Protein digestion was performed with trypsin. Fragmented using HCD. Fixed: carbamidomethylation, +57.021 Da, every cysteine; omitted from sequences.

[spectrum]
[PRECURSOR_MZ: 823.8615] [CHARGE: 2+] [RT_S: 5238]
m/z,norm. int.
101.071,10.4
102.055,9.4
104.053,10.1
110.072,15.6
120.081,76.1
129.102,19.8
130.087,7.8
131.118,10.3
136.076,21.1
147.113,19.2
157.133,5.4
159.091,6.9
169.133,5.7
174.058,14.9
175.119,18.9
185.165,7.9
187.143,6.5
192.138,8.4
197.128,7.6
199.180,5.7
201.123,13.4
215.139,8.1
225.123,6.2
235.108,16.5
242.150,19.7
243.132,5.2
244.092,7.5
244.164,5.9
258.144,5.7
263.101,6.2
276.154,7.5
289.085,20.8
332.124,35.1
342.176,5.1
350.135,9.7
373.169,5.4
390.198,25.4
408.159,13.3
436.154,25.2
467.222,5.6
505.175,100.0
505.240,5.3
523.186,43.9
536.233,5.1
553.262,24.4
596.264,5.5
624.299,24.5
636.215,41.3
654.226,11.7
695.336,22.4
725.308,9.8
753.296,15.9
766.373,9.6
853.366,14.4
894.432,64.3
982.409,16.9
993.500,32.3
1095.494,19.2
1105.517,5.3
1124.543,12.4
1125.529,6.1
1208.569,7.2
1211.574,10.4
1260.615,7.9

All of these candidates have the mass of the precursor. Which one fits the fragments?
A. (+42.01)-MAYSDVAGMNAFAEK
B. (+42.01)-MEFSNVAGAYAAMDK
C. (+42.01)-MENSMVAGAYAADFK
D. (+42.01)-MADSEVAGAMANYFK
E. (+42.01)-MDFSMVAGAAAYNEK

Selected: E, (+42.01)-MDFSMVAGAAAYNEK. Matched b and y ions by option: 4 for A, 2 for B, 2 for C, 2 for D and 17 for E.

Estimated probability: 99%
Peaks accounted for: imm. E (102.055) | imm. M (104.053) | imm. F (120.081) | y_1-H2O+ (129.102) | y_1-NH3+ (130.087) | imm. Y (136.076) | y_1+ (147.113) | b_1+ (174.058) | int(FS) (235.108) | int(NE) (244.092) | y_2-H2O+ (258.144) | int(DF) (263.101) | y_2+ (276.154) | b_2+ (289.085) | int(DFS-H2O) (332.124) | int(DFS) (350.135) | y_3-NH3+ (373.169) | y_3+ (390.198) | a_3+ (408.159) | b_3+ (436.154) | b_4-H2O+ (505.175) | b_4+ (523.186) | y_4-NH3+ (536.233) | y_4+ (553.262) | y_5+ (624.299) | b_5-H2O+ (636.215) | b_5+ (654.226) | y_6+ (695.336) | b_6+ (753.296) | y_7+ (766.373) | y_9+ (894.432) | y_10+ (993.500) | y_11+ (1124.543) | y_12+ (1211.574)